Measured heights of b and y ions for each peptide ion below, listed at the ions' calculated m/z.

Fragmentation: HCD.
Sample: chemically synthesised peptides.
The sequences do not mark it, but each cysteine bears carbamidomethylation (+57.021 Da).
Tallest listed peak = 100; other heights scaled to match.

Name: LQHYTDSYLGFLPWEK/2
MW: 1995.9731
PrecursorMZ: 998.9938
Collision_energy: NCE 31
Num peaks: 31
147.113 4 y1
242.150 6 b2
276.155 10 y2
379.209 44 b3
462.235 9 y3
542.272 13 b4
559.287 100 y4
589.777 1 b10^2
643.320 6 b5
663.312 1 b11^2
672.372 16 y5
719.854 1 b12^2
758.347 7 b6
809.893 1 y13^2
819.440 4 y6
845.379 5 b7
876.461 18 y7
878.422 46 y14^2
942.452 1 y15^2
989.545 8 y8
1008.442 6 b8
1121.526 8 b9
1152.609 4 y9
1178.548 7 b10
1239.641 9 y10
1325.616 12 b11
1354.668 7 y11
1438.700 15 b12
1455.715 18 y12
1618.779 11 y13
1755.838 3 y14

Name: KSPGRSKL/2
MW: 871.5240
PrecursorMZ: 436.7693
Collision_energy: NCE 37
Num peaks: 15
132.102 2 y1
216.134 8 b2
260.197 1 y2
263.658 5 b5^2
307.174 1 b6^2
329.206 17 y6^2
347.229 1 y3
371.222 2 b7^2
372.722 1 y7^2
503.330 1 y4
526.310 11 b5
560.352 9 y5
613.342 6 b6
657.404 100 y6
744.436 51 y7

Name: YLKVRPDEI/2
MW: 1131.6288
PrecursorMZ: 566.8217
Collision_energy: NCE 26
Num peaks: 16
132.102 4 y1
277.155 23 b2
405.250 5 b3
428.748 68 y7^2
436.753 15 b7^2
473.224 9 y4
485.290 30 y8^2
501.274 21 b8^2
504.318 11 b4
629.325 22 y5
660.419 11 b5
728.394 57 y6
856.489 100 y7
872.499 12 b7
969.573 9 y8
1001.541 5 b8

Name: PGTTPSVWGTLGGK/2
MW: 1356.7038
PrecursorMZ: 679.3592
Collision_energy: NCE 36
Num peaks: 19
147.113 11 y1
155.081 49 b2
204.134 14 y2
256.129 42 b3
261.156 38 y3
357.177 13 b4
374.240 25 y4
475.287 18 y5
501.274 9 y10^2
532.309 48 y6
541.262 2 b6
640.330 2 b7
718.388 66 y7
817.457 18 y8
904.489 21 y9
1001.541 100 y10
1102.589 11 y11
1203.637 2 y12
1260.658 10 y13

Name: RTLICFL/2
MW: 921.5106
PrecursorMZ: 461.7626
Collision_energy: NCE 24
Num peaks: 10
132.102 20 y1
242.666 1 b4^2
279.170 48 y2
322.681 20 b5^2
371.240 6 b3
396.215 2 b6^2
439.201 12 y3
484.324 49 b4
644.355 100 b5
791.423 57 b6

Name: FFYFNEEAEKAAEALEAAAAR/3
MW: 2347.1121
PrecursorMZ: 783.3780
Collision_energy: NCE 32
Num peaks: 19
175.119 37 y1
295.144 86 b2
317.193 14 y3
388.230 23 y4
458.207 23 b3
459.267 45 y5
586.325 24 y12^2
588.310 57 y6
686.365 13 y14^2
701.394 37 y7
750.886 26 y15^2
772.431 54 y8
872.429 44 y17^2
901.474 39 y9
945.963 64 y18^2
972.511 55 y10
1027.495 100 y19^2
1043.548 65 y11
1171.643 24 y12

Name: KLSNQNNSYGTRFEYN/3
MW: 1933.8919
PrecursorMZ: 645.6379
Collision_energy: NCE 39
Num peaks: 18
133.061 100 y1
222.134 2 b4^2
242.186 24 b2
296.124 15 y2
329.218 16 b3
400.206 5 b7^2
443.723 8 b8^2
571.320 12 b5
682.339 4 b12^2
685.363 17 b6
728.336 5 y5
799.406 15 b7
820.395 7 b14^2
829.384 8 y6
847.364 5 y14^2
886.405 62 y7
1049.469 26 y8
1136.501 5 y9

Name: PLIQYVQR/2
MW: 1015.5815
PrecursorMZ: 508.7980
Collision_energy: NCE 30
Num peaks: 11
175.119 23 y1
211.144 100 b2
303.178 8 y2
324.228 21 b3
402.246 12 y3
403.730 6 y6^2
452.287 11 b4
565.309 39 y4
693.368 74 y5
806.452 97 y6
919.536 29 y7

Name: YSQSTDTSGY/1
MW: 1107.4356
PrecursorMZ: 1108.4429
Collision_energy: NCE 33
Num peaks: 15
182.081 52 y1
239.103 59 y2
251.103 100 b2
326.135 59 y3
379.161 84 b3
427.182 34 y4
466.193 61 b4
542.209 10 y5
643.257 12 y6
682.268 22 b6
730.289 11 y7
783.316 8 b7
858.348 3 y8
870.348 2 b8
927.369 3 b9

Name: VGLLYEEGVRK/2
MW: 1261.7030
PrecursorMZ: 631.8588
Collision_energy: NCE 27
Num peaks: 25
147.113 4 y1
157.097 7 b2
270.181 71 b3
303.214 9 y2
359.198 1 y6^2
383.265 17 b4
402.282 2 y3
440.730 9 y7^2
459.304 21 y4
497.272 39 y8^2
546.329 6 b5
553.814 35 y9^2
558.806 4 b10^2
582.325 50 y10^2
588.346 25 y5
675.371 4 b6
717.389 53 y6
804.414 2 b7
861.435 1 b8
880.452 100 y7
960.504 1 b9
993.536 32 y8
1106.620 4 y9
1116.605 4 b10
1163.642 7 y10

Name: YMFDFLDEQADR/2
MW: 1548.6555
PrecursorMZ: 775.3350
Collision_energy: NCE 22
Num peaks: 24
175.119 10 y1
290.146 13 y2
295.111 100 b2
361.183 17 y3
442.180 22 b3
489.242 18 y4
497.235 4 y8^2
557.206 38 b4
618.284 25 y5
628.283 67 y10^2
693.803 15 y11^2
704.275 25 b5
733.311 89 y6
817.359 24 b6
846.395 72 y7
932.386 9 b7
993.464 45 y8
1061.428 5 b8
1108.491 53 y9
1189.487 5 b9
1255.559 100 y10
1260.524 4 b10
1375.551 3 b11
1386.599 4 y11